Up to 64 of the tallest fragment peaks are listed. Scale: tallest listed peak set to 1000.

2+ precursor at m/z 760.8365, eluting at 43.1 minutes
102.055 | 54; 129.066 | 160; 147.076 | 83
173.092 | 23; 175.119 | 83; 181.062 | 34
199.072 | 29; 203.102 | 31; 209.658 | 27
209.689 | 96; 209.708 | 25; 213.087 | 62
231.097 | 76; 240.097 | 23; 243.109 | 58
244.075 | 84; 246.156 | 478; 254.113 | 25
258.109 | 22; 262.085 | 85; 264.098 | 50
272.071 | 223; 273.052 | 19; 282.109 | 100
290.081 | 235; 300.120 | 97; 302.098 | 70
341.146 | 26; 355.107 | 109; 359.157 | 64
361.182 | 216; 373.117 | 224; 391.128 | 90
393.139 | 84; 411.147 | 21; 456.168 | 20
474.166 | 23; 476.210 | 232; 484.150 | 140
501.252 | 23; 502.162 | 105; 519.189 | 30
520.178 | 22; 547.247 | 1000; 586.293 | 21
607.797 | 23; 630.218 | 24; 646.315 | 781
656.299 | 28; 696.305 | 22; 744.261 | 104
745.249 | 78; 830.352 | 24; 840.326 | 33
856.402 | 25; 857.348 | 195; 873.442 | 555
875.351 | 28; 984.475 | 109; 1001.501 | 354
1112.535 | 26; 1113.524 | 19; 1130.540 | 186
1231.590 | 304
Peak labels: {"175.12": "y1 +R", "246.16": "y2 +A", "361.18": "y3 +D", "476.21": "y4 +D", "547.25": "y5 +A", "646.32": "y6 +V", "873.44": "y8 +NL", "1001.50": "y9 +Q", "501.25": "y9^2", "1130.54": "y10 +E", "1231.59": "y11 +T", "290.08": "b2 +EC[Carbamidomethyl]", "391.13": "b3 +T", "875.35": "b7", "984.48": "y9-NH3", "1112.54": "y10-H2O", "1113.52": "y10-NH3", "272.07": "b2-H2O", "373.12": "b3-H2O", "502.16": "b4-H2O", "630.22": "b5-H2O", "744.26": "b6-H2O", "745.25": "b6-NH3", "857.35": "b7-H2O", "102.06": "a1", "262.09": "a2", "203.10": "internal TE-CO", "213.09": "internal TE-H2O", "231.10": "internal TE", "240.10": "internal EQ-H2O", "243.11": "internal QN", "258.11": "internal EQ", "302.10": "internal ADD", "341.15": "internal TEQ-H2O", "359.16": "internal TEQ", "519.19": "internal C[Carbamidomethyl]TEQ"}
Possible identities: {"EC[Carbamidomethyl]TEQNLVADDAR": "confident, 99%"}
Chemical formula: C59H97N19O26S
Matched intensity: 81%
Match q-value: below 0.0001

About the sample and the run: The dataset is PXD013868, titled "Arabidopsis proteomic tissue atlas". Species of origin: Arabidopsis thaliana. The sample: strain: Columbia-0; genotype: wild type. The proteins underwent trypsin digestion. The mass spectrometer used was Q Exactive HF, with HCD as the fragmentation method.